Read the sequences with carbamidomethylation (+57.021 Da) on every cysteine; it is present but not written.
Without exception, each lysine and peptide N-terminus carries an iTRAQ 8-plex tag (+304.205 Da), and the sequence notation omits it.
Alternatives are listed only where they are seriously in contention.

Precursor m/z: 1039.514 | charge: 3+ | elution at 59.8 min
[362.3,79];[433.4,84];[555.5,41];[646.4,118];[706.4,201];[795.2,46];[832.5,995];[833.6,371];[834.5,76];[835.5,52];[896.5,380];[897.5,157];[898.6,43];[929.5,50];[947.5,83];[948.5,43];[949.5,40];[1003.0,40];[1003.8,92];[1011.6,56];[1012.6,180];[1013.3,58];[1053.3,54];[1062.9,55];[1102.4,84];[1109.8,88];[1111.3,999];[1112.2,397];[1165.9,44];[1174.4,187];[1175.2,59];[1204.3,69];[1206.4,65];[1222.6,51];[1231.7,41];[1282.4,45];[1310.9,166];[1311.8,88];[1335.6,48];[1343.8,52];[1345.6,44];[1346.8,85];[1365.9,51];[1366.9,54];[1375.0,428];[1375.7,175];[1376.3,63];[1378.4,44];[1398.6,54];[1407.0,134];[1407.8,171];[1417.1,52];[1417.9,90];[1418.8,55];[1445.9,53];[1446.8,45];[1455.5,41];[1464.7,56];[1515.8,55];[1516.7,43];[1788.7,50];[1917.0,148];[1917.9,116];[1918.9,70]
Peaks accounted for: 1111.3 = b18++; 896.5 = y7+; 706.4 = b5+; 897.5 = y7+ iso1; 1109.8 = b8+; 433.4 = b2+; 1102.4 = b18-H2O++; 362.3 = b1+; 1204.3 = b20++; 1206.4 = y20++; 1011.6 = y8+; 1464.7 = b11+; 1398.6 = b23++; 1222.6 = b9+; 1335.6 = b10+; 1378.4 = y24++; 1003.0 = b16++
Match: GAGTDENCLIEILASRTN[Deamidated]GEIFQM[Oxidation]R
Conf.: very likely, 95%
Mods: deamidation on N18 and oxidation on M24
Molecular formula: C123[13C]7H214N37[15N]O46S2
Calculated monoisotopic mass: 3115.5221 Da
Share of listed intensity explained: 32%
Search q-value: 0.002
Residues whose order the peaks leave open: G3-D5, E6-C8, I12-R16, G19-E20, I21-Q23, M24-R25

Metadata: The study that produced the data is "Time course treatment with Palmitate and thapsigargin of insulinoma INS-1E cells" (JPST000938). The biological source of the sample is Rattus rattus. The sample: material: INS-1E insulinoma cells; strain: INS-1E. Protease for the digest: trypsin. MS instrument: LTQ Orbitrap Velos | fragmentation: CID. Fragment m/z values are accurate only to about 0.5.